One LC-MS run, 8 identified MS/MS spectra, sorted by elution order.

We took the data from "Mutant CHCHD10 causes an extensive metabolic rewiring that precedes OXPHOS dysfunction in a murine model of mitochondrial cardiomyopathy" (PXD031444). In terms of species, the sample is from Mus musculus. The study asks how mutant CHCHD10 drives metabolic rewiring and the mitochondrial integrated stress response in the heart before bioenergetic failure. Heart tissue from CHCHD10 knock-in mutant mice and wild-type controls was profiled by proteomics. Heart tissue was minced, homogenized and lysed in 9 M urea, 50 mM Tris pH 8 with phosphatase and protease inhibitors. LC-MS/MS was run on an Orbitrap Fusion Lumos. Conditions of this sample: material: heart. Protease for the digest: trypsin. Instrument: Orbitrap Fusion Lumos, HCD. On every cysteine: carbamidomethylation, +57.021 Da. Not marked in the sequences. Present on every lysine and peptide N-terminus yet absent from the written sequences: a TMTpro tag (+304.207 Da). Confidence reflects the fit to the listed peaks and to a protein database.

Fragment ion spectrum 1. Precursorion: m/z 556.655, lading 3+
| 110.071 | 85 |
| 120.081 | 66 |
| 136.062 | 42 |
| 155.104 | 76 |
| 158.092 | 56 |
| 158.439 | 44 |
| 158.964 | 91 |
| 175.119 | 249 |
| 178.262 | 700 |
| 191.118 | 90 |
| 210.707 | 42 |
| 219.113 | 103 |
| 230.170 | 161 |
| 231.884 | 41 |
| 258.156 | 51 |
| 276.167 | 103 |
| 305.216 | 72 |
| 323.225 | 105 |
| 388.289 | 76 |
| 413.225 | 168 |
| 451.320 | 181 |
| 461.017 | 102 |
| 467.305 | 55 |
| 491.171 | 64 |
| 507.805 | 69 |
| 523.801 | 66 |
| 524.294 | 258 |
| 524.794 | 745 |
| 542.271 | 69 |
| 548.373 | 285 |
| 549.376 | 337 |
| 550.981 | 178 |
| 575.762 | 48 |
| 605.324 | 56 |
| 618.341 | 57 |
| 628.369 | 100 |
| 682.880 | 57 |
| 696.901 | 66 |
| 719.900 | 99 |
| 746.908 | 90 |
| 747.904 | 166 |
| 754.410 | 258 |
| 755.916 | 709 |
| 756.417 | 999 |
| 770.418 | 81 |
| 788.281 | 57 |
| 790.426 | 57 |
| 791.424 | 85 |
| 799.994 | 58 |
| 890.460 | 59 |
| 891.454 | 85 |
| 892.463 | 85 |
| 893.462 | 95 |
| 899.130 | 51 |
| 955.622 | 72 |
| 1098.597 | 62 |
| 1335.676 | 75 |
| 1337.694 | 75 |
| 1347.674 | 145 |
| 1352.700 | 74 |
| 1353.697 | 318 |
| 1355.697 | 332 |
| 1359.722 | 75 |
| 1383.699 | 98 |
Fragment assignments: 175.12 is y1 | 550.98 is p-NH3^3+ | 413.23 is y3 | 276.17 is y2 | 628.37 is b5^2+ | 110.07 is imm(H) | 305.22 is intact tag | 542.27 is y4 | 120.08 is imm(F) | 696.90 is b6^2+ | 618.34 is y7^2+ | 158.09 is y1-NH3 | 258.16 is y2-H2O
Interpretation: QFNKEHTR [fairly confident, 90%]
Measured neutral mass: 1666.943 Da

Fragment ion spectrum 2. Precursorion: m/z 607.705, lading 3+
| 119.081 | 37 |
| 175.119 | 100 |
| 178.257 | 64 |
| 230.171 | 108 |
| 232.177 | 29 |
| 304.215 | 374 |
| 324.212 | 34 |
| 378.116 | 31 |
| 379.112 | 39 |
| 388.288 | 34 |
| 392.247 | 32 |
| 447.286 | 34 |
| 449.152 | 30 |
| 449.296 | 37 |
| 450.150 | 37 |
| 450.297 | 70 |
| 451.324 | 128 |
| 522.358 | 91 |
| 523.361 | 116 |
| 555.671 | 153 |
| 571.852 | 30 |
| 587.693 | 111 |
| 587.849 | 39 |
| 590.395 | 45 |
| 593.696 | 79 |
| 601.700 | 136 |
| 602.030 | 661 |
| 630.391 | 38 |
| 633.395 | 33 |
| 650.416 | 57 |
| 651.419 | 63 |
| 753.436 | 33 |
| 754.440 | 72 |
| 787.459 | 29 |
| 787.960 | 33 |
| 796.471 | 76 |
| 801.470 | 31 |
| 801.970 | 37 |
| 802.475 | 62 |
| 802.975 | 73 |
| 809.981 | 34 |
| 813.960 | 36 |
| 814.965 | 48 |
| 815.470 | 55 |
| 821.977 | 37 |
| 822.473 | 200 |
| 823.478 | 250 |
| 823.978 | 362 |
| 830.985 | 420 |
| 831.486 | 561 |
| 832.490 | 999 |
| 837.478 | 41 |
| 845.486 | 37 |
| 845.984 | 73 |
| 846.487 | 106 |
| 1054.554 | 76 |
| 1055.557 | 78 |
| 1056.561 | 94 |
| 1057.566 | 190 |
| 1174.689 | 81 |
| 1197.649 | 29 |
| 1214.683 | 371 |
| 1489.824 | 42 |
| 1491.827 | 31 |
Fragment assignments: 832.49 is y4-H2O | 602.03 is p-NH3^3+ | 304.22 is y2^2+ | 1214.68 is b8 | 601.70 is p-H2O^3+ | 175.12 is y1 | 1174.69 is y7 | 590.40 is y2-NH3 | 587.85 is y7^2+ | 630.39 is b3-NH3 | 324.21 is b3^2+ | 392.25 is b1 | 1197.65 is b8-NH3
Interpretation: SVRPNLQDKR [fairly confident, 85%]
Measured neutral mass: 1820.093 Da

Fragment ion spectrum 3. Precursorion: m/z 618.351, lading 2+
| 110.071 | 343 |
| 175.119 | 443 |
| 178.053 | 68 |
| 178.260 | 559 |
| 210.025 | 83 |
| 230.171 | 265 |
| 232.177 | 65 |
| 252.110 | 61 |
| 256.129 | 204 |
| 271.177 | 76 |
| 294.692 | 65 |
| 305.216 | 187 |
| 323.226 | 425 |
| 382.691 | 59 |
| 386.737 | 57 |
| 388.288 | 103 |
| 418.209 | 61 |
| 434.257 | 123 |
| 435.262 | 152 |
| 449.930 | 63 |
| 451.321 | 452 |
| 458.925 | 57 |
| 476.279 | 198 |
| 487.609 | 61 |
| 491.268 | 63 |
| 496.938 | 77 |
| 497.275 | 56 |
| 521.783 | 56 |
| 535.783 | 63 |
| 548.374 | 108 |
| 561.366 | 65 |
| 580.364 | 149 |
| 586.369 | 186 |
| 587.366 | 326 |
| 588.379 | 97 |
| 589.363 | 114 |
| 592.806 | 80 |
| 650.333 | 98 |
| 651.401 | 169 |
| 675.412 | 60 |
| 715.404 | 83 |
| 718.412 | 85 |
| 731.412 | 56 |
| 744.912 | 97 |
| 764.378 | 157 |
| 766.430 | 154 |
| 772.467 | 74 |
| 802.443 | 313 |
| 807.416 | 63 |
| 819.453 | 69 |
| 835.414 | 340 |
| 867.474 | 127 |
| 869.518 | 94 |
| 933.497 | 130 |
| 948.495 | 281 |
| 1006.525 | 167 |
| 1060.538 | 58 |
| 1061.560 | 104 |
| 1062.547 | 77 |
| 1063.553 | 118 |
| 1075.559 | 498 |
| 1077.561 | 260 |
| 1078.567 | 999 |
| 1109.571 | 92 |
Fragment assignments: 175.12 is y1 | 835.41 is b5 | 802.44 is y7 | 948.50 is b6 | 305.22 is intact tag | 586.37 is y5 | 764.38 is b4 | 434.26 is b1 | 650.33 is b3 | 715.40 is y6 | 271.18 is y2-NH3 | 807.42 is a5
Interpretation: ESENAIIR [confident, 99%]
Measured neutral mass: 1234.687 Da

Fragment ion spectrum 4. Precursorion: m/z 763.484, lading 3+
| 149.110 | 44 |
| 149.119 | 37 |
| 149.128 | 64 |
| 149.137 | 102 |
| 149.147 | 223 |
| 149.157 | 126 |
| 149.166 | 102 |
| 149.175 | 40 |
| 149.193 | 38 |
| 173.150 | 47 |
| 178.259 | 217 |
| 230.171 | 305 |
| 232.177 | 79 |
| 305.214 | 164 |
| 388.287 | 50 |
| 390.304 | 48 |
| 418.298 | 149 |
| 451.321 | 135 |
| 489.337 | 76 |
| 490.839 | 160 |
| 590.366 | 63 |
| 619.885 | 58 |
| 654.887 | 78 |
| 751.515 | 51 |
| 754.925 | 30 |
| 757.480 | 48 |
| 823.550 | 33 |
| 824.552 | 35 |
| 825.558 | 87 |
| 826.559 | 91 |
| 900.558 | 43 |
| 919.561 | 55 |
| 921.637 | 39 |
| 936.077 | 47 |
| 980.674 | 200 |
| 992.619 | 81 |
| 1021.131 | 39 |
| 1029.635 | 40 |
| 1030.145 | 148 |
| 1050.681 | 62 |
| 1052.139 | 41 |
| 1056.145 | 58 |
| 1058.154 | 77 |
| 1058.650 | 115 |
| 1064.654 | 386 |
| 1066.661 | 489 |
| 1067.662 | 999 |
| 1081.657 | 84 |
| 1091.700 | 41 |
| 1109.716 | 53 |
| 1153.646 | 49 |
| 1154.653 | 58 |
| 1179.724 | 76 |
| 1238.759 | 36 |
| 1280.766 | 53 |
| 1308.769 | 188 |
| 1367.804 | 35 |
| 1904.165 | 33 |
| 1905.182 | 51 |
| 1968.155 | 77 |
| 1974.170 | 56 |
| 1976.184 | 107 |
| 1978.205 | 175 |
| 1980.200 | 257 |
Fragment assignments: 980.67 is y3 | 1308.77 is b6 | 305.21 is intact tag | 490.84 is y3^2+ | 418.30 is b1 | 451.32 is y1 | 654.89 is b6^2+ | 489.34 is b2 | 1179.72 is b5 | 590.37 is b5^2+ | 1050.68 is b4 | 619.89 is y5^2+ | 919.56 is b8^2+ | 1280.77 is a6 | 1109.72 is y4 | 757.48 is p-H2O^3+ | 390.30 is a1 | 936.08 is y8^2+ | 900.56 is y7^2+ | 1091.70 is y4-H2O | 921.64 is b3 | 1238.76 is y5 | 1367.80 is y6
Interpretation: LAKEEEPKK [confident, 99%]
Measured neutral mass: 2287.430 Da

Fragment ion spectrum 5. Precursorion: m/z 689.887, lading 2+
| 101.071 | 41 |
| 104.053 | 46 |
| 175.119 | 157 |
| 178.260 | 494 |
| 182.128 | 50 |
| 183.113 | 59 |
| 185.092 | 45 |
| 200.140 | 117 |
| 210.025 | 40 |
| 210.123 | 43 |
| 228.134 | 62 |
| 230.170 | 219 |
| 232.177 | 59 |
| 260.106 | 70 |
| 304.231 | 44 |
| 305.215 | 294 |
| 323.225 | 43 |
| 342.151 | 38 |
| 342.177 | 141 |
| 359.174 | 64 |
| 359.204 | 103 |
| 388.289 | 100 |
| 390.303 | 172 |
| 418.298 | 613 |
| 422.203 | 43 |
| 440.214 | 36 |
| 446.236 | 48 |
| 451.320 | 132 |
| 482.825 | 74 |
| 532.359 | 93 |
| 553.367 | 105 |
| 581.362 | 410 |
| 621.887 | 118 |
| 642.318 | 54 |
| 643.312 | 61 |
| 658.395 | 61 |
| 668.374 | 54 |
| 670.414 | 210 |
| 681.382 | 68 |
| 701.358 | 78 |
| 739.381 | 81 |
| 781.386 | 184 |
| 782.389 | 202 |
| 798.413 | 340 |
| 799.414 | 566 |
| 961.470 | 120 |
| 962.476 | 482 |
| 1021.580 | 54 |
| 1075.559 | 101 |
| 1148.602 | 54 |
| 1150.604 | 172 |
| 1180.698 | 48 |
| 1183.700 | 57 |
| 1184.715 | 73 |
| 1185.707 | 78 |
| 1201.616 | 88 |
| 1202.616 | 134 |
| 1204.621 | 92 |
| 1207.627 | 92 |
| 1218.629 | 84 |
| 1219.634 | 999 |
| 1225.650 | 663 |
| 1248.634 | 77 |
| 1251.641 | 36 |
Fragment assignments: 418.30 is b1 | 581.36 is b2 | 798.41 is y8 | 305.22 is intact tag | 781.39 is y8-NH3 | 390.30 is a1 | 175.12 is y1 | 342.18 is y3-NH3 | 961.47 is y9 | 553.37 is a2 | 359.20 is y3 | 701.36 is y7 | 446.24 is y4 | 440.21 is int(PPGTS)
Interpretation: LYPPGTSPSR [confident, 99%]
Measured neutral mass: 1377.759 Da

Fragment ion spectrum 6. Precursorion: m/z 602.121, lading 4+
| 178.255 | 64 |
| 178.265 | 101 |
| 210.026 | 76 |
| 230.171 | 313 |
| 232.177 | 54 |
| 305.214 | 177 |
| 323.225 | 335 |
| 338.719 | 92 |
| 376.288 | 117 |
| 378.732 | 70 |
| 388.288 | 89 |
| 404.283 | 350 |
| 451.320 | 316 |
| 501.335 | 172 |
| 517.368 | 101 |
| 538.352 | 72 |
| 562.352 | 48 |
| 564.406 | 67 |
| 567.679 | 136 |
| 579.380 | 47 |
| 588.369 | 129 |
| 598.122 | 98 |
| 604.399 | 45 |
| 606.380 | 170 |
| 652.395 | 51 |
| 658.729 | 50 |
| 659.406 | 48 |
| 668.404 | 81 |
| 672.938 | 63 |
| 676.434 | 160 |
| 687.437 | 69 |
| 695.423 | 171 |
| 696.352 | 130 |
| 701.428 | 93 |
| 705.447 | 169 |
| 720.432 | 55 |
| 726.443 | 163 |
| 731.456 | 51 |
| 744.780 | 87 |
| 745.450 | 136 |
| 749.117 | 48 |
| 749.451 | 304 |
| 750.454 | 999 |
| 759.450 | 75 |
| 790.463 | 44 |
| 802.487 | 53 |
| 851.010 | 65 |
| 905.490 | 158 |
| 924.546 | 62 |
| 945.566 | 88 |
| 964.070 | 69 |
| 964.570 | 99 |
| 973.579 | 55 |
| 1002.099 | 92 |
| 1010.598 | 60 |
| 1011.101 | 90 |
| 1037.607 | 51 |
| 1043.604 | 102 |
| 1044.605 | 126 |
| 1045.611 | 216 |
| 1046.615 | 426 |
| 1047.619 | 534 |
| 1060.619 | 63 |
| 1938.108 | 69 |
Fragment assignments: 404.28 is b1 | 451.32 is y1 | 305.21 is intact tag | 606.38 is b3 | 705.45 is b4 | 676.43 is y3 | 745.45 is y8-NH3^2+ | 567.68 is y10^3+ | 588.37 is b3-H2O | 376.29 is a1 | 338.72 is y3^2+ | 945.57 is y6 | 687.44 is b4-H2O | 1938.11 is b13-NH3 | 851.01 is y10^2+ | 924.55 is int(PPEKPA) | 1010.60 is b7-H2O | 802.49 is p^3+ | 562.35 is y2-NH3 | 659.41 is y3-NH3 | 579.38 is y2
Interpretation: VTTVPPEKPATPQK [confident, 99%]
Measured neutral mass: 2404.455 Da

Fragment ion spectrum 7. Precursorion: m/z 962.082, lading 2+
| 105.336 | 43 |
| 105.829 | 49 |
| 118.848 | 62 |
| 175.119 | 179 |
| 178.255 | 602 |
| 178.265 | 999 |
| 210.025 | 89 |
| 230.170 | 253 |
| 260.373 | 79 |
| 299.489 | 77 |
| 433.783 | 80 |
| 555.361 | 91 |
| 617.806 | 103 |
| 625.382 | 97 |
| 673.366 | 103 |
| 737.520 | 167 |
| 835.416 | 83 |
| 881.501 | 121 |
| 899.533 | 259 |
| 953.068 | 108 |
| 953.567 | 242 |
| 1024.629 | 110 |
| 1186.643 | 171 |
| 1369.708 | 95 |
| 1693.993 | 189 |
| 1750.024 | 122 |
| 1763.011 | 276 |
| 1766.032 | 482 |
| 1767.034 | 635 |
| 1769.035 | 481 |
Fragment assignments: 899.53 is y7 | 953.57 is p-NH3^2+ | 175.12 is y1 | 1186.64 is y10 | 737.52 is b1 | 1024.63 is b4 | 953.07 is p-H2O^2+ | 673.37 is y5
Interpretation: KGTELLLQQER [fairly confident, 90%]
Measured neutral mass: 1922.149 Da

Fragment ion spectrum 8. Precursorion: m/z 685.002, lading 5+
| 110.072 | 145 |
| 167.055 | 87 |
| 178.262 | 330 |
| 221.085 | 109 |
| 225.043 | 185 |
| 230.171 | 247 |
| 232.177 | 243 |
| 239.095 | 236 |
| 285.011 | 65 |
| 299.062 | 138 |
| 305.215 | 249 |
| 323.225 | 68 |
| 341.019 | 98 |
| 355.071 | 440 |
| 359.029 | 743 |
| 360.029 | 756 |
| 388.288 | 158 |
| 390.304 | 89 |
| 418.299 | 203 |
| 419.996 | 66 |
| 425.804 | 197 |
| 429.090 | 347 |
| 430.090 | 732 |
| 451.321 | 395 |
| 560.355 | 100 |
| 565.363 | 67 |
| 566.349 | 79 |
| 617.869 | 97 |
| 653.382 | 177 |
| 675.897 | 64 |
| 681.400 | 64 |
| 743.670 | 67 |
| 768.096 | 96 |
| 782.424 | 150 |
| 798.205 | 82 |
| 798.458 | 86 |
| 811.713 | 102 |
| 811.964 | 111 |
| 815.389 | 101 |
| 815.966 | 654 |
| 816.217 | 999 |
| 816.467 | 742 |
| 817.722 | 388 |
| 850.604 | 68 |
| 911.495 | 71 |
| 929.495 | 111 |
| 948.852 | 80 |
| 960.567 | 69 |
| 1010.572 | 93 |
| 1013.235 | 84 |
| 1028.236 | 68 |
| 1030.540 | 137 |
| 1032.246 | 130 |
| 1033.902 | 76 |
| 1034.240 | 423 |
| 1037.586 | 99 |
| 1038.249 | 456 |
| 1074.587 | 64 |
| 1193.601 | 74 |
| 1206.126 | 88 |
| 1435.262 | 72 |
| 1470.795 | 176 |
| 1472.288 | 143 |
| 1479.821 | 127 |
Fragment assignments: 451.32 is y1 | 305.22 is intact tag | 418.30 is b1 | 425.80 is b2^2+ | 653.38 is y3 | 782.42 is y4 | 1030.54 is y6 | 929.50 is y5 | 560.36 is b5^2+ | 617.87 is b6^2+ | 768.10 is y11^3+ | 390.30 is a1 | 566.35 is y2 | 1193.60 is y7 | 850.60 is b2 | 681.40 is p-H2O^5+
Interpretation: IKPGDDEKKYTFESDK [confident, 99%]
Measured neutral mass: 3419.974 Da